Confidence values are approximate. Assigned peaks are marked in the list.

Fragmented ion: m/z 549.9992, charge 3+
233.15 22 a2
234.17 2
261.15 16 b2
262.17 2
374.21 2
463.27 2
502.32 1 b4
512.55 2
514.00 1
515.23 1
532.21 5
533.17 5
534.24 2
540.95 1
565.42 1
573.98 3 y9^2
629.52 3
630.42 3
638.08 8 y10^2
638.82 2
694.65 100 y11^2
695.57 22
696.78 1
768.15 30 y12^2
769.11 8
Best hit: IFLQQFLQELLKK
How sure: fairly confident
PTMs: none | Theoretical neutral mass: 1646.9760 Da | Precursor error: -0.1 ppm | Source protein: SWI/SNF chromatin-remodeling complex subunit SWI1 (SWI1, P09547) | Neutral mass: 1646.976 Da | Order taken from the database: Q5-K13

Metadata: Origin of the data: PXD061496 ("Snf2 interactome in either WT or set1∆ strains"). Sample: Saccharomyces cerevisiae. Sample details: material: Snf2-GFP affinity purification; extract: GFP nanobody pull-down, in-gel trypsin digest. Proteolytic enzyme: trypsin. MS/MS acquired on Orbitrap Fusion. Low-resolution MS/MS; allow 0.5 m/z on fragment masses.